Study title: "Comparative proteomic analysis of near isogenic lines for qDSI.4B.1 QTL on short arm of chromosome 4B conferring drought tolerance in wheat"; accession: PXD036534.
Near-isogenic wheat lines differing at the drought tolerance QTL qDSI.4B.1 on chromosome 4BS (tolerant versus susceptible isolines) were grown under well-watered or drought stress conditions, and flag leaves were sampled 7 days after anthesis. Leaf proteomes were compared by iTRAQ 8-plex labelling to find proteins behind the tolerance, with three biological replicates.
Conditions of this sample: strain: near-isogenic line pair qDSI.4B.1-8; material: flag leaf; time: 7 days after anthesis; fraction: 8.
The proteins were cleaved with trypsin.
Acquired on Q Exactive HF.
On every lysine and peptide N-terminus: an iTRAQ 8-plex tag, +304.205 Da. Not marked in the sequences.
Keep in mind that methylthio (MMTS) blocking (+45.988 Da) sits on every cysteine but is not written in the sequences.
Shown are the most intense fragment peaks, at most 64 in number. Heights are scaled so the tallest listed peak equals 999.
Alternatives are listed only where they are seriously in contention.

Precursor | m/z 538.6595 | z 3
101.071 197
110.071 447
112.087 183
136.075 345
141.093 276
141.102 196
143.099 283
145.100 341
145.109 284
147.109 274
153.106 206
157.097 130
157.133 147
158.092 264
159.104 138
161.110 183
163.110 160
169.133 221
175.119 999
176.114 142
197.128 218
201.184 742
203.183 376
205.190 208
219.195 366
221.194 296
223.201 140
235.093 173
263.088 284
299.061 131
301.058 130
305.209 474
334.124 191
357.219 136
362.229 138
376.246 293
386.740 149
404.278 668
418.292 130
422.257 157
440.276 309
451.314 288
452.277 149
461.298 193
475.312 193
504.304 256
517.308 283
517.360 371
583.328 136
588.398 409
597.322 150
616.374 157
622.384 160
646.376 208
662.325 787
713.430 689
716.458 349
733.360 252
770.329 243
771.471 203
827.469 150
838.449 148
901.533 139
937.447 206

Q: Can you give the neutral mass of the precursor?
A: Taking the proton mass 1.00728 off the m/z and then multiplying by 3 gives 1612.957 Da.

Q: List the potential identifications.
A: VIAAGANPVQITR (99%)

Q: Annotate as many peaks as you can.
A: {"Q immonium": 101.071, "R-NH3 immonium": 112.087, "y1-NH3": 158.092, "y1": 175.119, "cleaved tag": 305.209, "y6++": 357.219, "b1": 404.278, "y4": 517.308, "b2": 517.360, "b3": 588.398, "y5": 616.374, "y6": 713.430, "b5": 716.458, "y7": 827.469, "b7": 901.533}